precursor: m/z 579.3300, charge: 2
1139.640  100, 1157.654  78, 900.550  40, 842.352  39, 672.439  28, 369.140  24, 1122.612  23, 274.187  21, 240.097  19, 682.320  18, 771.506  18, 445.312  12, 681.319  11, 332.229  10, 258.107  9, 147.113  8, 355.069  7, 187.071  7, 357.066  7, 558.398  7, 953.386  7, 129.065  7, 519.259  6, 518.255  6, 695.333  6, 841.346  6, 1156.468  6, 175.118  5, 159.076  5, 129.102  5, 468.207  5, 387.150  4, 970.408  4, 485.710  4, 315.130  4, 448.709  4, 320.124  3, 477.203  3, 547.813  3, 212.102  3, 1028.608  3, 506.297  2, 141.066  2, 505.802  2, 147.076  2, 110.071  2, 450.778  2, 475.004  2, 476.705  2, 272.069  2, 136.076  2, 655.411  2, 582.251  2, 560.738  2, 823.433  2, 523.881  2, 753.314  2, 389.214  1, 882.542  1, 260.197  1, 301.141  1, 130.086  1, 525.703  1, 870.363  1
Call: EQEVNILK(+57.02)K
ID confidence: high
Also possible: none in contention
Molecular formula: C50H88N14O17 | Calculated mass: 1156.6452 Da | Explained intensity: 46% | Cleavages seen: 8 of 8 | Source protein: Myosin-9 (MYH9, P35579) | Taxon: Homo sapiens | Observed mass: 1156.645 Da
Marked peaks: y1-H2O (129.102), y1-NH3 (130.086), y1 (147.113), b2-H2O (240.097), b2 (258.107), y2 (332.229), b3-H2O (369.140), b3 (387.150), y3 (445.312), y7^2 (450.778), b4-H2O (468.207), y8-H2O^2 (505.802), y8-NH3^2 (506.297), y4 (558.398), b5-H2O (582.251), y5-NH3 (655.411), y5 (672.439), b6-H2O (695.333), y6 (771.506), y7-H2O (882.542), y7 (900.550), y8 (1028.608), precursor (1157.654)

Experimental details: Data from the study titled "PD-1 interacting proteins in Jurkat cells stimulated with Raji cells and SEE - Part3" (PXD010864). Organism of origin: Homo sapiens. Conditions of this sample: strain: Jurkat T cells with Raji B cells; material: cell lysate; extract: Strep-Tactin affinity purification of PD-1 complexes. Peptides were produced with trypsin as the protease. Acquisition instrument: Orbitrap Fusion Lumos. Peaks come from MaxQuant's processed lists, in which most multiply charged fragments are given as 1+.